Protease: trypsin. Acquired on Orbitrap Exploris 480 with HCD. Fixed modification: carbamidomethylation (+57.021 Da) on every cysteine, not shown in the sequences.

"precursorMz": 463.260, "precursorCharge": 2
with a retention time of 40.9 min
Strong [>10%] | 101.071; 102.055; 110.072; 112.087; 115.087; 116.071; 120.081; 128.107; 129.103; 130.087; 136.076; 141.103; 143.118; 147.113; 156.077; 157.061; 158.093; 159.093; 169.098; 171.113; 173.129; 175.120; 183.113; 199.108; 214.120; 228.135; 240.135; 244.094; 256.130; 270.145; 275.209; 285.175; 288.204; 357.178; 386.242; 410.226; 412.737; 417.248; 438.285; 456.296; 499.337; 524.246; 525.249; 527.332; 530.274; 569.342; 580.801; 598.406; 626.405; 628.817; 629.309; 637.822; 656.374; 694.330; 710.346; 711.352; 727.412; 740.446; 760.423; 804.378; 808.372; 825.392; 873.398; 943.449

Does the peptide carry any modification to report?
No.

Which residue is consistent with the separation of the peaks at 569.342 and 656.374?
The match is serine (S): gap 87.032, residue mass 87.032.

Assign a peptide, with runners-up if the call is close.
{"TPASPISPR": "very strong"}

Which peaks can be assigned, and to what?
{"y(1)": 175.120, "y(5)": 569.342, "y(5)^2": 285.175, "y(6)": 656.374, "y(7)": 727.412, "y(8)^2": 412.737, "b(2)": 199.108, "b(3)": 270.145, "b(4)": 357.178, "y(1)-NH3": 158.093, "y(4)-NH3^2": 228.135, "a(2)": 171.113, "int(PAS)": 256.130, "imm. R-NH3": 112.087}

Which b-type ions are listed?
b2, b3 and b4.

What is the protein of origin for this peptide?
MAP/microtubule affinity-regulating kinase 3 (A0A8R2R306), residues 259 to 267 (other genes whose proteins hold it: 7).